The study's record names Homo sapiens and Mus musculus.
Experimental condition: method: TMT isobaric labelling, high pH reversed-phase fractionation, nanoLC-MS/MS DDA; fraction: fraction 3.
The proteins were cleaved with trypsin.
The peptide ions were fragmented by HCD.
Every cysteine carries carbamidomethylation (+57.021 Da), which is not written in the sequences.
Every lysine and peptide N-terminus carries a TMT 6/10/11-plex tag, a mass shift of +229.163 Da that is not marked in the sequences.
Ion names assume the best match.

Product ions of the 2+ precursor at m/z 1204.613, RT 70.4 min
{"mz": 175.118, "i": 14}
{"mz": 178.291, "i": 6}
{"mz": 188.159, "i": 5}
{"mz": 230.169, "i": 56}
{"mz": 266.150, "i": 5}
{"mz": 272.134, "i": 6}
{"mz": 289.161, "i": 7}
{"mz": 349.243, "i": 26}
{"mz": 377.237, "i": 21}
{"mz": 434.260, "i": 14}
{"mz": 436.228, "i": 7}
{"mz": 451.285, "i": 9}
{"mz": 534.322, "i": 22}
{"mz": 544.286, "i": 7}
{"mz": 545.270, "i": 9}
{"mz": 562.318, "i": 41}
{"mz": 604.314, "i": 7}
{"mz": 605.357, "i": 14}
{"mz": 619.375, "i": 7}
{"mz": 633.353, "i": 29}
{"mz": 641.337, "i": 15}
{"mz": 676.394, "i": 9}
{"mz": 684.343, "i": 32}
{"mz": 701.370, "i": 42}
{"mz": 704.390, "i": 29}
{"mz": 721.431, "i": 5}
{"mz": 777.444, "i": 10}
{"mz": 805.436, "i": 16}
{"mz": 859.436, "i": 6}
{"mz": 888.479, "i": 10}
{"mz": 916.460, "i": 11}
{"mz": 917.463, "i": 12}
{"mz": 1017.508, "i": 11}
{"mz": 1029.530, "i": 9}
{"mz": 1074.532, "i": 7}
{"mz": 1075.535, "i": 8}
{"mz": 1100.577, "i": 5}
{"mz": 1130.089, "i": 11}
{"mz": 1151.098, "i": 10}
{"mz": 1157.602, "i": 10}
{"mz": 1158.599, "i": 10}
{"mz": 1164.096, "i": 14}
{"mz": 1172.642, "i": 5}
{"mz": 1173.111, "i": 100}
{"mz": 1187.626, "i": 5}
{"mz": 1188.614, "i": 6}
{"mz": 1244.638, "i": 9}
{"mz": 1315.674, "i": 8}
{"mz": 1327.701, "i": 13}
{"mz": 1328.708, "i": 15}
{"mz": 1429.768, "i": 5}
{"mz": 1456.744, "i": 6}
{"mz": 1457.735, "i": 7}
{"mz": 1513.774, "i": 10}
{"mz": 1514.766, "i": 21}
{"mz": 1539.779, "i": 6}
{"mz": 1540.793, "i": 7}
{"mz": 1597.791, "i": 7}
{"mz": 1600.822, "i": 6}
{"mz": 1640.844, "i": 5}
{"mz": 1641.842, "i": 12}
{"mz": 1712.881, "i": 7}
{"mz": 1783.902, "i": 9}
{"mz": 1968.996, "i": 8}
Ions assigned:
- y1, 175.118
- cleaved tag, 230.169
- int(PPA), 266.150
- y2-NH3, 272.134
- y2, 289.161
- a1, 349.243
- b1, 377.237
- b2, 434.260
- y3, 436.228
- a3, 534.322
- b3, 562.318
- y5, 604.314
- a4, 605.357
- b4, 633.353
- a5, 676.394
- y6-NH3, 684.343
- y6, 701.370
- b5, 704.390
- a6, 777.444
- b6, 805.436
- y8, 859.436
- b7-CH4SO, 888.479
- y9, 916.460
- y9 isotope, 917.463
- b9-CH4SO, 1074.532
- b9-CH4SO isotope, 1075.535
- y11, 1100.577
- y12, 1157.602
- y12 isotope, 1158.599
- b10-CH4SO, 1187.626
- b11-CH4SO, 1244.638
- b12-CH4SO, 1315.674
- y14, 1327.701
- y14 isotope, 1328.708
- y15, 1456.744
- y15 isotope, 1457.735
- y16-CH4SO, 1539.779
- y16-CH4SO isotope, 1540.793
Matches:
1. FGQAATM[+15.9949]EGIGAIGGTPPAFNR: 0.99
Modifications: oxidation on M7
Molecular formula: C103[13C]4H167N28[15N]O32S
Calculated mass: 2407.2157 Da
Share of listed intensity explained: 64%
Bonds covered: 17 of 21
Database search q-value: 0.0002
Order not shown by the fragments: G9-I10, A12-I13, G15-T16, P18-A19